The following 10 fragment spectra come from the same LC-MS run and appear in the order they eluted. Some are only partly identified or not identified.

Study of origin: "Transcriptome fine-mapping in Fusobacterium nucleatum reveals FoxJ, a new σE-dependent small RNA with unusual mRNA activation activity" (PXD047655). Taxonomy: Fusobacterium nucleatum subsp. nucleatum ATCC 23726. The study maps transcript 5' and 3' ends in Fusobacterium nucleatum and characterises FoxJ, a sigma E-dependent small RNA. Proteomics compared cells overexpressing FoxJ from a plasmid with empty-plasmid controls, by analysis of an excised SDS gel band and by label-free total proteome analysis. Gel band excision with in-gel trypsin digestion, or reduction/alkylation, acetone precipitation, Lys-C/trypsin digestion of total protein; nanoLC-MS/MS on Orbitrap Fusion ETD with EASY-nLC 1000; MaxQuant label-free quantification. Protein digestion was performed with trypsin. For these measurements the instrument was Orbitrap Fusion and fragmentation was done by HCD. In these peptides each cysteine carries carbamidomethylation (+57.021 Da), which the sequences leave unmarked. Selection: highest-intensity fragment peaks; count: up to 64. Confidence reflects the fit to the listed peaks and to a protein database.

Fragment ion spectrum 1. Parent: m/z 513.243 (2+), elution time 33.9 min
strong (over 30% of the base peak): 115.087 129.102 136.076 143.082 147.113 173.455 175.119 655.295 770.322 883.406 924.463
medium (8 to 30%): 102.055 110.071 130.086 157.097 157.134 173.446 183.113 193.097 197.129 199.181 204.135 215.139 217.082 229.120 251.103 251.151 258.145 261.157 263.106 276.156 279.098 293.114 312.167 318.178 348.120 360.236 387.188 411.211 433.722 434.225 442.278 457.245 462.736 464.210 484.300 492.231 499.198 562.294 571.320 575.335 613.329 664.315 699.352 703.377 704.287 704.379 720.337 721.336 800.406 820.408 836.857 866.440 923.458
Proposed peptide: AALDYSEEK
How sure: 99%
Close rivals: -
Modifications: none; Theoretical neutral mass: 1024.4713 Da; Cleavage: one end was not made by the enzyme; Order taken from the database: S6-E7
Marked peaks: immonium E (102.055) | a2 (115.087) | y1-H2O (129.102) | y1-NH3 (130.086) | immonium Y (136.076) | b2 (143.082) | y1 (147.113) | y2-H2O (258.145) | y2 (276.156) | y3-H2O (387.188) | y4 (492.231) | y5 (655.295) | y6 (770.322) | y7 (883.406)

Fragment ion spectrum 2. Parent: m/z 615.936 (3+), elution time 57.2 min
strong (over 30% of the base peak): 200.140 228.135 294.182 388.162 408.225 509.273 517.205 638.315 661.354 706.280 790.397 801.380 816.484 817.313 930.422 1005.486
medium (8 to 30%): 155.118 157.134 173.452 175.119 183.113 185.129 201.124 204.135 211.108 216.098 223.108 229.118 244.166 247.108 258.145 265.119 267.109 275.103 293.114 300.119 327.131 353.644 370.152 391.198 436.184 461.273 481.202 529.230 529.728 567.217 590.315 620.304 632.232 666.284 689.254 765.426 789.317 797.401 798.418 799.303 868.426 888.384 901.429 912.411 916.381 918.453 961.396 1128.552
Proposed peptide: SYHEN(+0.98)GQVEYETNFK
How sure: 99%
Close rivals: -
Modifications: deamidation on N5; Theoretical neutral mass: 1844.7853 Da; Order taken from the database: S1-H3, F14-K15
Marked peaks: a2 (223.108) | y2 (294.182) | b3-H2O (370.152) | b3 (388.162) | y3-NH3 (391.198) | y3 (408.225) | y4 (509.273) | b4 (517.205) | y5-H2O (620.304) | b5 (632.232) | y5 (638.315) | b6 (689.254) | a7 (789.317) | b7-H2O (799.303) | y6 (801.380) | b7 (817.313) | a8 (888.384) | y7-H2O (912.411) | b8 (916.381) | y7 (930.422)

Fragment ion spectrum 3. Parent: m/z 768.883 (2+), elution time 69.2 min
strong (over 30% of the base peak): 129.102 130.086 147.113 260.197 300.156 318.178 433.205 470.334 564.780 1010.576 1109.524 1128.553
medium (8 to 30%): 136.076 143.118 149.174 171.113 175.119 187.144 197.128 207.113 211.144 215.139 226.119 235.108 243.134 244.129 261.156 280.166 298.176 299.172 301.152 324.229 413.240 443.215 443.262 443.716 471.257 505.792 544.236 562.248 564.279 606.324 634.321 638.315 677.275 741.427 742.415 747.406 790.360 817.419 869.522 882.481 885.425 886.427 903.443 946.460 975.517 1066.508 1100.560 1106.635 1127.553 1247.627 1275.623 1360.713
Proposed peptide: KGDGLYLIDEN(+0.98)GNK
How sure: 95%
Close rivals: -
Modifications: deamidation on N11; Theoretical neutral mass: 1535.7468 Da; Order taken from the database: K1-D3, G4-L5
Marked peaks: y1-H2O (129.102) | y1-NH3 (130.086) | immonium Y (136.076) | y1 (147.113) | y2-NH3 (244.129) | y2 (261.156) | b3 (301.152) | y3 (318.178) | y4 (433.205) | y8-H2O²⁺ (443.215) | a5 (443.262) | y8-NH3²⁺ (443.716) | b5 (471.257) | y5-H2O (544.236) | y5 (562.248) | a6 (606.324) | b6 (634.321) | y6 (677.275) | b7 (747.406) | y7 (790.360) | y8-H2O (885.425) | y8 (903.443) | b9 (975.517) | y9 (1066.508)

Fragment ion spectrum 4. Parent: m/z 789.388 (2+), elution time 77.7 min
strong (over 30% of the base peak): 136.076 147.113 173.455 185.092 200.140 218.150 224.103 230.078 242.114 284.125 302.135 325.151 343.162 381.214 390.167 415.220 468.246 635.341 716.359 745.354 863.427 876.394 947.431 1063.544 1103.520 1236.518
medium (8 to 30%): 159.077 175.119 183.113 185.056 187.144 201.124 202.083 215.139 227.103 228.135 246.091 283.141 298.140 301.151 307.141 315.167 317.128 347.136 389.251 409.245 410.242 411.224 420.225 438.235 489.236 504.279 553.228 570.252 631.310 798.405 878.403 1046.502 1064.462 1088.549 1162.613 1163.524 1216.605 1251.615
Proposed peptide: GTTTLGVAMNYSYAK via the M+1 peak
How sure: 99%
Close rivals: -
Modifications: none; Theoretical neutral mass: 1575.7603 Da; Order taken from the database: G1-T2
Marked peaks: immonium Y (136.076) | y1 (147.113) | b2 (159.077) | y2-H2O (200.140) | y2-NH3 (201.124) | y2 (218.150) | internal GVA (228.135) | b3-H2O (242.114) | internal AMN (317.128) | b4-H2O (343.162) | y3 (381.214) | y4 (468.246) | y5 (631.310) | y6 (745.354) | y7 (876.394) | y8 (947.431) | y9 (1046.502) | y10 (1103.520) | y11 (1216.605)

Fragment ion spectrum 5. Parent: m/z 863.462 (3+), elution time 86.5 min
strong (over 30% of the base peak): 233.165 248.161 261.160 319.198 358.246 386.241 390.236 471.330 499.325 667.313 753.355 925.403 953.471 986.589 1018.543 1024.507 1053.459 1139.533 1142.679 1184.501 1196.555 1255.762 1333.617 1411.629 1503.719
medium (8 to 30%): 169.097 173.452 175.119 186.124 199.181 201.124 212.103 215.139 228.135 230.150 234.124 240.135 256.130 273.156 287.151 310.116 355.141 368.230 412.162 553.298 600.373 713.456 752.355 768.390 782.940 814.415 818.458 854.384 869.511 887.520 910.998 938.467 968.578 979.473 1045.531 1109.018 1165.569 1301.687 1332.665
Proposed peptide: KGSIITLSSVVGLHGN(+0.98)AGQTNYAATK
How sure: 98%
Close rivals: -
Modifications: deamidation on N16; Theoretical neutral mass: 2587.3606 Da; Order taken from the database: K1-G2, G18-Q19, T20-N21, T25-K26
Marked peaks: b2-NH3 (169.097) | b2 (186.124) | internal SI (201.124) | internal IT (215.139) | y2-H2O (230.150) | y2 (248.161) | b3-NH3 (256.130) | b3 (273.156) | internal HGN(+0.98) (310.116) | y3 (319.198) | a4 (358.246) | b4-H2O (368.230) | b4 (386.241) | y4 (390.236) | a5 (471.330) | b5 (499.325) | y5 (553.298) | b6 (600.373) | y13²⁺ (667.313) | b7 (713.456) | y7 (768.390) | b16²⁺ (782.940) | b17²⁺ (818.458) | b9-H2O (869.511) | b9 (887.520) | b19²⁺ (910.998) | y19²⁺ (938.467) | y9 (953.471) | b10-H2O (968.578) | b10 (986.589) | b21²⁺ (1018.543) | y10 (1024.507) | y21²⁺ (1045.531) | y11 (1139.533) | b12 (1142.679) | y12 (1196.555) | b13 (1255.762) | y13 (1333.617) | y15 (1503.719)

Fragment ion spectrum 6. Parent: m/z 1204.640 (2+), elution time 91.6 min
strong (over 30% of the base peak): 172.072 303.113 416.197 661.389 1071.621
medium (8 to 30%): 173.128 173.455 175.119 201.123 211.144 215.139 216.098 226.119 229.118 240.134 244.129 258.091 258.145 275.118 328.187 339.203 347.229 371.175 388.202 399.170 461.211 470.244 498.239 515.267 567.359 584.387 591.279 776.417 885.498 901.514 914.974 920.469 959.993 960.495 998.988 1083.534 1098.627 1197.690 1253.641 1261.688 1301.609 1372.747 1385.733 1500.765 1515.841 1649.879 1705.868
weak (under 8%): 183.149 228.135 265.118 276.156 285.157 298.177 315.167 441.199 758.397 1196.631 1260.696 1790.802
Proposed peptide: GNMLVDKPLSVGIYGSN(+0.98)GGSITVK via the M+1 peak
How sure: 75%
Close rivals: something unlisted (prob. 25%)
Marked peaks: b2 (172.072) | internal LS-CO (173.128) | internal PL-CO (183.149) | internal LS (201.123) | internal PL (211.144) | internal IT (215.139) | internal GSI-H2O (240.134) | internal DK (244.129) | internal GSI (258.145) | a3 (275.118) | internal PLS (298.177) | b3 (303.113) | internal GGSI (315.167) | internal LVD (328.187) | y3 (347.229) | a4 (388.202) | b4-NH3 (399.170) | b4 (416.197) | b5-NH3 (498.239) | b5 (515.267) | y7 (661.389) | y8 (776.417) | y10 (920.469) | y11 (1083.534) | y13 (1253.641) | y17 (1649.879)

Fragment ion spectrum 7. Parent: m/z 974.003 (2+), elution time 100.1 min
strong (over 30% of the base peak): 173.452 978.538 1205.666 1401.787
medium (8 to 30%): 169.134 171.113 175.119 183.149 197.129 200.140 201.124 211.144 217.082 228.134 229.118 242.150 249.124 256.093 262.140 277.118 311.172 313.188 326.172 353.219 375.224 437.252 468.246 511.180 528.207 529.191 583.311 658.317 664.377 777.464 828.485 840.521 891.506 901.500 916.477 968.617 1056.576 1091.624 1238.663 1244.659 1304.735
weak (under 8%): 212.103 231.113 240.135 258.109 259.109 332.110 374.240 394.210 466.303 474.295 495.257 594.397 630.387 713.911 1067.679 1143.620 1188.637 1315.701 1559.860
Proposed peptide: GN(+0.98)TNGTPVNLSNLNIYVR
How sure: 50%
Close rivals: GNTN(+0.98)GTPVNLSNLNIYVR (prob. 45%)
The fragments leave the site open.
Marked peaks (first sequence): y1 (175.119) | b3-H2O (256.093) | internal PVN (311.172) | y3 (437.252) | b6-H2O (528.207) | b6-NH3 (529.191) | y5 (664.377) | y6 (777.464) | y7 (891.506) | y8 (978.538) | y9 (1091.624) | y10-NH3 (1188.637) | y10 (1205.666) | y11 (1304.735) | y12 (1401.787) | y14 (1559.860)

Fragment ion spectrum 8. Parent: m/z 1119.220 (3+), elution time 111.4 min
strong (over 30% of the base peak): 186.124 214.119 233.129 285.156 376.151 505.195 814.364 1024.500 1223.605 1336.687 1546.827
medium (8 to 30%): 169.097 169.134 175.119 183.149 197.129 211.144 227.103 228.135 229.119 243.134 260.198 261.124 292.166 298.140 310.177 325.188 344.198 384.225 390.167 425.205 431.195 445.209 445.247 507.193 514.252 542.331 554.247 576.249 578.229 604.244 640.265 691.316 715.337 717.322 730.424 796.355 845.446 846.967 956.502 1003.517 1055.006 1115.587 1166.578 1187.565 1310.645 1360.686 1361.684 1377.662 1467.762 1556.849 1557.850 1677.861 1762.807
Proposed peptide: none found

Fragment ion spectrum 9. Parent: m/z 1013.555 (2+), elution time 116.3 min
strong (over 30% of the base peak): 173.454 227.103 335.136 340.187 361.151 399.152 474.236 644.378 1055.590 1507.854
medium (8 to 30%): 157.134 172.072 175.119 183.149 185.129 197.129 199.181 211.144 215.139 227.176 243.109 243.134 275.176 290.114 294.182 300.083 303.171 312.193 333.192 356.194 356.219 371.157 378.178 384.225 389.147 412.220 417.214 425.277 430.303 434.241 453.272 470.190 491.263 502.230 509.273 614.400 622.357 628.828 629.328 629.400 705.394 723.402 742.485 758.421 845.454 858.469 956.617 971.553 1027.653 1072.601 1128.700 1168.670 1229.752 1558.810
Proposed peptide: LANGYPEIIPLSNPITWK
How sure: 90%
Close rivals: -
Modifications: none; Theoretical neutral mass: 2025.0935 Da; Order taken from the database: L1-A2, N3-G4, P6-I8, P10-L11, P14-I15, W17-K18
Marked peaks: a2 (157.134) | b2 (185.129) | internal ANG (243.109) | internal PIT-H2O (294.182) | internal PIT (312.193) | y2 (333.192) | internal NGY (335.136) | internal PEI (340.187) | b4 (356.194) | internal EII (356.219) | internal PLSN (412.220) | y3-NH3 (417.214) | y3 (434.241) | internal PEII (453.272) | b5-NH3 (502.230) | internal PLSNP (509.273) | internal PLSNPI (622.357) | y5 (644.378) | y6 (758.421) | y7 (845.454) | y9 (1055.590) | y10 (1168.670) | y13 (1507.854)

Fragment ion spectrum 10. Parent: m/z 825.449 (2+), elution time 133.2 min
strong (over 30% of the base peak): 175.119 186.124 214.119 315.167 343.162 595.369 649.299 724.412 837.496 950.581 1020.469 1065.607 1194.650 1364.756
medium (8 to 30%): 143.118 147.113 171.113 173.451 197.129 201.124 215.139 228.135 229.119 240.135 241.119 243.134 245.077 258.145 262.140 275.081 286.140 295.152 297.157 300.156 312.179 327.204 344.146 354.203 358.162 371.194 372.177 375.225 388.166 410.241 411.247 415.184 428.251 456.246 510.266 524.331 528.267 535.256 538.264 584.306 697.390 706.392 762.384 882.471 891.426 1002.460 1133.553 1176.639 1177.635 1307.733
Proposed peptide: N(+0.98)GIGIEDILEAIVHR
How sure: 95%
Close rivals: -
Modifications: deamidation on N1; Theoretical neutral mass: 1648.8784 Da; Order taken from the database: N1-I3
Marked peaks: internal GI-CO (143.118) | internal GI (171.113) | y1 (175.119) | internal DI-CO (201.124) | internal IE-CO (215.139) | internal GIG (228.135) | internal DI (229.119) | internal IE (243.134) | internal ED (245.077) | a3 (258.145) | b3 (286.140) | y2-NH3 (295.152) | internal GIE (300.156) | y2 (312.179) | a4 (315.167) | b4 (343.162) | internal IED (358.162) | y3 (411.247) | internal GIED (415.184) | a5 (428.251) | b5 (456.246) | y4 (524.331) | y5 (595.369) | y6 (724.412) | y7 (837.496) | y8 (950.581) | y9 (1065.607) | y10-H2O (1176.639) | y10-H2O+i (1177.635) | y10 (1194.650) | y11 (1307.733) | y12 (1364.756)